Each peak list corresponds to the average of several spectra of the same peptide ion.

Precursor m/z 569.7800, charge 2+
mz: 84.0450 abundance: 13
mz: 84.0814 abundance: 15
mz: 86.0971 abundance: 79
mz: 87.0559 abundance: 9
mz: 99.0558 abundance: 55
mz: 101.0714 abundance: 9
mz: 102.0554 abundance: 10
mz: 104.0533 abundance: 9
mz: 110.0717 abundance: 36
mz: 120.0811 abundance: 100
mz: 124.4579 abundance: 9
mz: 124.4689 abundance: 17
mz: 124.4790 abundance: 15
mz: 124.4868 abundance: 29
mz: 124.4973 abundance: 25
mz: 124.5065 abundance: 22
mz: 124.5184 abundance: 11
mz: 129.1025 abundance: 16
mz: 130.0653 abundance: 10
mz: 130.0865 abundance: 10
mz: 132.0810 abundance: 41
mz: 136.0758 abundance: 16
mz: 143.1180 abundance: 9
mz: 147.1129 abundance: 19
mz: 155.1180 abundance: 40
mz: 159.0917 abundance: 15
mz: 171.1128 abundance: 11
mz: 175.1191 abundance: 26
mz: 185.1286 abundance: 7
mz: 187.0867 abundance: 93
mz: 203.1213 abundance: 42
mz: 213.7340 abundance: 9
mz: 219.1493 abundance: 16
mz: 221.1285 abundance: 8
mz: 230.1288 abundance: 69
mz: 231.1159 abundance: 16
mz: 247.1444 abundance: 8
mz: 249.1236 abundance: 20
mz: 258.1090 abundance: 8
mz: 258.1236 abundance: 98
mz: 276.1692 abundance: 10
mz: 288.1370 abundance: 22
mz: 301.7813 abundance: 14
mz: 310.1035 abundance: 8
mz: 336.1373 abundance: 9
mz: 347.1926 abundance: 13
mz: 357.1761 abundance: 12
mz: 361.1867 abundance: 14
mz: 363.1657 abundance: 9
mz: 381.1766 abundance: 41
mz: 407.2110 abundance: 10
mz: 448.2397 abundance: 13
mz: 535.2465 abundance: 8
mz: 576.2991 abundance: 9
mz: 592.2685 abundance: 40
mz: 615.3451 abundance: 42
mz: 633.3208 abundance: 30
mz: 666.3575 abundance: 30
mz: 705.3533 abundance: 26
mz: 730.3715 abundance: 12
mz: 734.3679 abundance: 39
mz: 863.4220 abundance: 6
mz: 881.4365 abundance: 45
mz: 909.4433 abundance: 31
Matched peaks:
| m/z | ion |
|---|---|
| 147.1129 | y1 +K |
| 347.1926 | y3 +AE |
| 448.2397 | y4 +T |
| 576.2991 | y6 +GA |
| 633.3208 | y7 +G |
| 734.3679 | y8 +T |
| 881.4365 | y9 +F |
| 258.1236 | b2 +AW |
| 129.1025 | y1-18 |
| 130.0865 | y1-17 |
| 230.1288 | a2 |
| 363.1657 | internal FTGG |
| 84.0450 | immonium E-18 |
| 84.0814 | immonium K-17 |
| 102.0554 | immonium E |
| 120.0811 | immonium F |
| 159.0917 | immonium W |
Hits: {"AWFTGGATAEK": 0.99}
Molecular formula: C52H75N13O16; Intensity explained: 33%; Bond coverage: 7 of 10; Protein's organism: Escherichia coli

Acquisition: The biological source of the sample is Escherichia coli. Fragmentation mode: HCD.